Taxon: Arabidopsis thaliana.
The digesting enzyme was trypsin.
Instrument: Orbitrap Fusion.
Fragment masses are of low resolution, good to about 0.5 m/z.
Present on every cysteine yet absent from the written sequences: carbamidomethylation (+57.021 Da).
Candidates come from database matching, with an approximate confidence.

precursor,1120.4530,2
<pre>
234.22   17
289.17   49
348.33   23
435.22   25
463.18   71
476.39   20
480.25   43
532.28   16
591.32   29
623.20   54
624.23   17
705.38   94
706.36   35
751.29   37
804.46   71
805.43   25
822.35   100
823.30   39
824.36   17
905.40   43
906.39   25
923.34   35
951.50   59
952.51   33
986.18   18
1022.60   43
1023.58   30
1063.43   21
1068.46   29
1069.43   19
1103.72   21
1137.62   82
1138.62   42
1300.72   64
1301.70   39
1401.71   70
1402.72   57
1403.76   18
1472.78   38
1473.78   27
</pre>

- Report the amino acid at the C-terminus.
  The residue is lysine (K).

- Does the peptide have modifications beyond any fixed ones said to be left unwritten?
  No, there is none to report.

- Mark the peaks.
  y2 234.22, y3 348.33, y4 476.39, b4 480.25, y5 591.32, y6 705.38, y6 13C 706.36, b6-NH3 751.29, y7 804.46, y7 13C 805.43, b7-NH3 822.35, b7-NH3 13C 823.30, b8-NH3 923.34, y8 951.50, y8 13C 952.51, y9 1022.60, y9 13C 1023.58, y10 1137.62, y10 13C 1138.62, y11 1300.72, y11 13C 1301.70, y12 1401.71, y12 13C 1402.72, y13 1472.78, y13 13C 1473.78

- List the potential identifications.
  CGDFCQATYDAFVNDQNSK (prob. 0.99)